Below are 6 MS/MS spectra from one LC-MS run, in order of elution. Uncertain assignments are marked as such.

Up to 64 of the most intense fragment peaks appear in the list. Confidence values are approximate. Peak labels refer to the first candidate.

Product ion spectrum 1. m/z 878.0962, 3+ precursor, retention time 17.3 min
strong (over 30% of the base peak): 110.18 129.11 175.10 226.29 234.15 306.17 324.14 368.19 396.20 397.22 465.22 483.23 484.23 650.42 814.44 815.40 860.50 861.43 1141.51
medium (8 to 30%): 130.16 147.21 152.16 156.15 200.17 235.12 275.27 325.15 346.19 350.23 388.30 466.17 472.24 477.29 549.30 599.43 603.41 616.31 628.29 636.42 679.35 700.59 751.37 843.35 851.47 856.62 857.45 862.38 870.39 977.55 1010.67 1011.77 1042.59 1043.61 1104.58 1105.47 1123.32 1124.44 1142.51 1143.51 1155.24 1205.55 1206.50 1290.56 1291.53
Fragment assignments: {"110.18": "immonium H", "129.11": "y(1)-H2O", "147.21": "y(1)", "275.27": "y(2)", "306.17": "b(3)-H2O", "324.14": "b(3)", "346.19": "y(3)", "549.30": "b(5)", "628.29": "b(6)-H2O", "679.35": "y(6)", "977.55": "b(18) 2+", "1042.59": "y(19) 2+", "1155.24": "y(21) 2+", "1205.55": "y(11)", "1206.50": "y(11) M+1", "1290.56": "b(12)"}
Rank 1: ADHPKPDSLISEHPTAQEAM(ox)DAKK
Assignment confidence: good, 90%
Mass error: +2.6 ppm; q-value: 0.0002; Protein: Uncharacterized protein YaiA (yaiA, P0AAN7); Order taken from the database: A1-H3, P4-K5, P6-E12, P14-E18, A19-D21

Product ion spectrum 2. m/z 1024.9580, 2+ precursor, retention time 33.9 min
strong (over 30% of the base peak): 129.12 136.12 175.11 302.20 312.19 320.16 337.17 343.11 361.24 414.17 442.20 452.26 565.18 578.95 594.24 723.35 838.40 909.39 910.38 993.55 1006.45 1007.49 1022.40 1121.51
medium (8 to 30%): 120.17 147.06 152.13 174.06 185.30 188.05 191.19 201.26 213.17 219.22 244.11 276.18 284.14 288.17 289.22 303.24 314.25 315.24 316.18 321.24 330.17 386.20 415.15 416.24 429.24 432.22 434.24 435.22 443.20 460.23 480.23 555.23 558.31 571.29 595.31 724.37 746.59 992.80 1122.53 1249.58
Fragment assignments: {"136.12": "immonium Y", "175.11": "y(1)", "191.19": "a(2)", "219.22": "b(2)", "302.20": "b(3)-H2O", "320.16": "b(3)", "414.17": "y(3)-NH3", "594.24": "y(4)", "595.31": "y(4) M+1", "723.35": "y(5)", "724.37": "y(5) M+1", "838.40": "y(6)", "909.39": "y(7)", "910.38": "y(7) M+1", "1022.40": "y(8)", "1121.51": "y(9)", "1249.58": "y(10)"}
Rank 1: FATEGM(ox)M(ox)QVLADEYQQR
Assignment confidence: firm, 99%
Mass error: +1.7 ppm; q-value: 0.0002; Protein: Uncharacterized oxidoreductase YciK (yciK, P31808); Order taken from the database: F1-A2, E4-M7, Y14-Q16

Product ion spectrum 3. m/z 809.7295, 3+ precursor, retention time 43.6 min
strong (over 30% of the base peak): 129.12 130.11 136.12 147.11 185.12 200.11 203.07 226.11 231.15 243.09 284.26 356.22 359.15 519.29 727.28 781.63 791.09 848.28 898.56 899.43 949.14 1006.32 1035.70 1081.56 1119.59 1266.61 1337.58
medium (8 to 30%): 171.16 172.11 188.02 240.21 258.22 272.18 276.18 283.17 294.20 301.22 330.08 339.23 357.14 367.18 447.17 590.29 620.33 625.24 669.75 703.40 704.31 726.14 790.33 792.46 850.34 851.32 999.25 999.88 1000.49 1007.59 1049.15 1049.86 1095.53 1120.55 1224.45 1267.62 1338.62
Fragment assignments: {"129.12": "y(1)-H2O", "136.12": "immonium Y", "147.11": "y(1)", "203.07": "a(2)", "231.15": "b(2)", "258.22": "y(2)-H2O or y(4)-H2O 2+", "276.18": "y(2)", "359.15": "b(3)", "367.18": "b(7) 2+", "590.29": "y(5)", "669.75": "y(11) 2+", "726.14": "y(12) 2+", "790.33": "y(13) 2+", "848.28": "b(8) or y(14) 2+", "850.34": "y(7)", "898.56": "y(15) 2+", "949.14": "y(16) 2+", "999.88": "y(17) 2+", "1006.32": "y(8)", "1119.59": "y(9)", "1120.55": "y(9) M+1", "1266.61": "y(10)", "1267.62": "y(10) M+1", "1337.58": "y(11)", "1338.62": "y(11) M+1"}
Rank 1: TEQATTTDELAFIRPYGEQEK
Assignment confidence: firm, 99%
Mass error: +2.7 ppm; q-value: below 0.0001; Protein: Malate synthase (aceB, Q8X609); Order taken from the database: T1-E2, P15-Y16, G17-Q19

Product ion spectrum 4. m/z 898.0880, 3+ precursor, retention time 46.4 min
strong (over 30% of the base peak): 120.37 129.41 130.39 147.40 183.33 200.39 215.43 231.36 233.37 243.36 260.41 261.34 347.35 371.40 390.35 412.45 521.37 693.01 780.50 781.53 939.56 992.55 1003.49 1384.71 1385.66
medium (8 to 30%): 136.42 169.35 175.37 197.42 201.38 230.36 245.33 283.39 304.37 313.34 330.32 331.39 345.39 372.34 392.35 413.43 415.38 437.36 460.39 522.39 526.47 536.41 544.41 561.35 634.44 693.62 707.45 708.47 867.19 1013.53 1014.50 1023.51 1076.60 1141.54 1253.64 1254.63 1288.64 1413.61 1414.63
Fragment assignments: {"120.37": "immonium F", "129.41": "y(1)-H2O", "136.42": "immonium Y", "147.40": "y(1)", "200.39": "b(2)", "260.41": "y(2)", "330.32": "b(3)-NH3", "347.35": "b(3)", "460.39": "b(4)", "536.41": "y(4)", "561.35": "a(5)", "707.45": "y(12) 2+", "780.50": "y(6)", "781.53": "y(6) M+1", "1253.64": "y(11)", "1254.63": "y(11) M+1"}
Rank 1: AQM(ox)IEYGDNQLC(cam)SGSNKPFFEIK
Assignment confidence: good, 90%
Mass error: +4.2 ppm; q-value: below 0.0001; Protein: Uncharacterized protein (AU473_12415, A0AAN1AFU0); Order taken from the database: A1-Q2, E5-L11, S13-K17, P18-F19, F20-E21

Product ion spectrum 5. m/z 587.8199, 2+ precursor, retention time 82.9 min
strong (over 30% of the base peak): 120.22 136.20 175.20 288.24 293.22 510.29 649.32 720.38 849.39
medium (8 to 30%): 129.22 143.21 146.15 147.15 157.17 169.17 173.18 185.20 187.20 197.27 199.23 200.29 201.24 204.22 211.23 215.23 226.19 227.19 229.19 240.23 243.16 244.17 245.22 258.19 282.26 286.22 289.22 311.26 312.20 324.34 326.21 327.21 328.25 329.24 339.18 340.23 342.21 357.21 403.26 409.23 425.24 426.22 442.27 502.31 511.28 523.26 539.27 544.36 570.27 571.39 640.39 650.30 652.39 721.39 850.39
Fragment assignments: {"136.20": "immonium Y", "240.23": "b(2)-H2O", "258.19": "b(2)", "327.21": "a(3)", "409.23": "b(4)-NH3", "523.26": "y(4)", "539.27": "b(5)", "652.39": "b(6)"}
Rank 1: QEPALIDYLI
Assignment confidence: speculative, 25%

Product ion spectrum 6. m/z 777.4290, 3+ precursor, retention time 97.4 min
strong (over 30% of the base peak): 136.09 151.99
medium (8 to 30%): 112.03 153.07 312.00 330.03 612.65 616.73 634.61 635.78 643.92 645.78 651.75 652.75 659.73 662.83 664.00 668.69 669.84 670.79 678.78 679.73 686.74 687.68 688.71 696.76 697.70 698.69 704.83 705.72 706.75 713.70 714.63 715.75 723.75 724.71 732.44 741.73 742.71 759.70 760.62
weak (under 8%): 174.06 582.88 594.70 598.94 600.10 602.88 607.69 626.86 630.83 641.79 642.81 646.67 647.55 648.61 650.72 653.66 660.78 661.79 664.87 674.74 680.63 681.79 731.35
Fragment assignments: nothing assigned
Rank 1: unidentified

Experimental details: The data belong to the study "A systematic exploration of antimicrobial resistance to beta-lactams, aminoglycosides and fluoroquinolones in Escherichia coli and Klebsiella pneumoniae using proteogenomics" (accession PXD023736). The analysed material came from Escherichia coli. Clinical Escherichia coli and Klebsiella pneumoniae isolates were profiled by whole genome sequencing, broth microdilution susceptibility testing and shotgun proteomics to see which antimicrobial resistance proteins can be detected by LC-MS/MS and explain resistance to beta-lactams, aminoglycosides and fluoroquinolones. Protein abundances, including porins, were compared between resistant and susceptible isolates. Experimental condition: material: cell pellet; medium: Mueller-Hinton II broth; time: overnight culture. Enzymatic digestion was performed using trypsin. MS2 spectra: HCD, acquired on Orbitrap Fusion Lumos. Low-resolution MS/MS; allow 0.5 m/z on fragment masses.